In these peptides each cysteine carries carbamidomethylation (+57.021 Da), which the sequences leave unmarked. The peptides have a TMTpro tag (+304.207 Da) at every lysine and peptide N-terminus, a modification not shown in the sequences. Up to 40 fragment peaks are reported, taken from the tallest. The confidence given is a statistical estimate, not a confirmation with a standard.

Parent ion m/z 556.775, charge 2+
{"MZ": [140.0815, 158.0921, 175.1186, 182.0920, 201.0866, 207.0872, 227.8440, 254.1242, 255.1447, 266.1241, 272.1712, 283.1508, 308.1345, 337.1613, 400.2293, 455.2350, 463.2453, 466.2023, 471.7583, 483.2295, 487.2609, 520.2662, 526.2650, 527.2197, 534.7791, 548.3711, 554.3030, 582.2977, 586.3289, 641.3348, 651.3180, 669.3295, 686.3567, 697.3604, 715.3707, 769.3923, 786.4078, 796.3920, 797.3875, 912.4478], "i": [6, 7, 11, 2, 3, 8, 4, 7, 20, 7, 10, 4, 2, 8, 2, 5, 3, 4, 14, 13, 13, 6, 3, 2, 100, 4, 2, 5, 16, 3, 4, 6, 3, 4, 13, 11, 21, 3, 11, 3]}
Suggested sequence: S[Phospho]GPSQPR [probable, 85%]; else S[Phospho]SNPAPR [unlikely, 10%]
Mods: phosphorylation on S1
Monoisotopic mass: 1111.5348 Da
Explained intensity: 18%
Protein: Putative uncharacterized protein MGC34800 (Q8N6K4)
Residues: 108-114
Protein's organism: Homo sapiens
Observed mass: 1111.535 Da
Matched peaks, taking the likeliest candidate:
- y(1)-NH3, 158.0921
- y(1), 175.1186
- y(2)-NH3, 255.1447
- y(2), 272.1712
- y(3), 400.2293
- y(4), 487.2609
- y(6), 641.3348

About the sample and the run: Species of origin: Homo sapiens. Experimental condition: method: TMTpro 18-plex, Orbitrap HCD MS2. Digestion protease: trypsin. The fragments were produced by HCD.